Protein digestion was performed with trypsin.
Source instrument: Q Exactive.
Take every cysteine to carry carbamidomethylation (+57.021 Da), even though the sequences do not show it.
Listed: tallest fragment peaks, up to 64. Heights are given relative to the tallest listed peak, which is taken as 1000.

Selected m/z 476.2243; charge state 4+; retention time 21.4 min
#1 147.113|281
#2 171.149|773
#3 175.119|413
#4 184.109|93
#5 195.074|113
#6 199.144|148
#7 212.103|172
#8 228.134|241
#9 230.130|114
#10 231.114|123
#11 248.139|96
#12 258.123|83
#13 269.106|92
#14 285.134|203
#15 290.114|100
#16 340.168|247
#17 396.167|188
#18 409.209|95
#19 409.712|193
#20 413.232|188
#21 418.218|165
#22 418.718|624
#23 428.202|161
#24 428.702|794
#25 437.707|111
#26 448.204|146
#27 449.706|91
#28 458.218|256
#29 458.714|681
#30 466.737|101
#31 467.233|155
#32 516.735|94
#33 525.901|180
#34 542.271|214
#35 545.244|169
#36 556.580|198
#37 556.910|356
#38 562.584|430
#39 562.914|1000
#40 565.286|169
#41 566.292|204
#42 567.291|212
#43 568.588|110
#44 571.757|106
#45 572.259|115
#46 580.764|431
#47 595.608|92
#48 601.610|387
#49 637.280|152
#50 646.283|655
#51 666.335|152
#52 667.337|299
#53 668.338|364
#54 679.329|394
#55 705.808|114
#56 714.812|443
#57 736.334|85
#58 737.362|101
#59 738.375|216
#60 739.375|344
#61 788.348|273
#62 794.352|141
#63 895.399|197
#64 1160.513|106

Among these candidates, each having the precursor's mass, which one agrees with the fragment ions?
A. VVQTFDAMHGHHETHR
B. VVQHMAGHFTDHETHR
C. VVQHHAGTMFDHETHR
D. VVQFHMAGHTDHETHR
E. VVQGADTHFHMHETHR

The answer is D, VVQFHMAGHTDHETHR. Matches (b and y ions) = 10 for A, 14 for B, 11 for C, 18 for D and 10 for E.

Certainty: almost certain, 99%
Ion assignments: 171.149 (a2) | 646.283 (y11^2+) | 714.812 (y12^2+) | 580.764 (y10^2+) | 175.119 (y1) | 679.329 (y5) | 601.610 (y15^3+) | 788.348 (y13^2+) | 340.168 (y5^2+) | 542.271 (y4) | 895.399 (y7) | 525.901 (y13^3+) | 545.244 (y9^2+) | 637.280 (y11-H2O^2+) | 199.144 (b2) | 448.204 (y7^2+) | 794.352 (y6) | 572.259 (y10-H2O^2+ 13C) | 705.808 (y12-H2O^2+) | 568.588 (y14^3+) | 571.757 (y10-H2O^2+) | 1160.513 (y10) | 516.735 (y8^2+) | 736.334 (b13-H2O^2+)